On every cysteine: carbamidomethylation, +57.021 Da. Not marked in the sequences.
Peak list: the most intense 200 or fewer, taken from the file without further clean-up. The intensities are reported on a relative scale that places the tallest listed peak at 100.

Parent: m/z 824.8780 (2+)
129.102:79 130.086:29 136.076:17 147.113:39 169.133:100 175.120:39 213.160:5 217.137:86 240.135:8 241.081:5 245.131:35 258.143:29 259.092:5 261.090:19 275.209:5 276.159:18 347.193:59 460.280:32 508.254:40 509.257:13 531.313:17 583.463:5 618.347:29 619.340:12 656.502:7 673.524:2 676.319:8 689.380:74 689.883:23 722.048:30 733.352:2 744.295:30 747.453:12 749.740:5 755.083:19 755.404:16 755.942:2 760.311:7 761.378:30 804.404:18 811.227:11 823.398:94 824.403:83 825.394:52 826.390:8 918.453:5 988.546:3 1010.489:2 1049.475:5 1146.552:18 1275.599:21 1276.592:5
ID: LMEENNNDASAIAEK (almost certain, 99%)
Calculated monoisotopic mass: 1647.7410 Da; Error: +0.3 ppm; Explained intensity: 47%; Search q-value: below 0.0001; Neutral mass: 1647.741 Da; Order not fixed by the main ion series: L1-M2
Peaks accounted for: 147.113 (y1+); 276.159 (y2+); 347.193 (y3+); 460.280 (y4+); 531.313 (y5+); 618.347 (y6+); 689.380 (y7+); 804.404 (y8+); 918.453 (y9+); 1146.552 (y11+); 1275.599 (y12+); 245.131 (b2+); 129.102 (y1-H2O+); 130.086 (y1-NH3+); 258.143 (y2-H2O+); 217.137 (a2+); 241.081 (int EE-H2O); 259.092 (int EE); 261.090 (int ME); 1276.592 (y12+ 13C)

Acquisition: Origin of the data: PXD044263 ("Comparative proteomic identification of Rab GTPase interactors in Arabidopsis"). The sample was sourced from Arabidopsis thaliana. The study sought candidate interactors of post-Golgi Rab GTPases in Arabidopsis roots. GFP-tagged RAB-A5c, RAB-A2a and RAB-G3f were pulled down with anti-GFP beads from crosslinked microsomes, with untagged wild-type Col-0 plants as control, about three replicates per line. Interactor lists were ranked by comparing the proteomes. The sample: strain: Col-0; material: roots; treatment: naphthyl acetic acid; dose: 5 µM; time: 3 days after treatment (17 days growth); medium: 0.3x Murashige and Skoog, 1% sucrose, liquid; extract: anti-GFP co-immunoprecipitation of crosslinked microsomes. Digestion protease: trypsin. The peptides were measured on Q Exactive.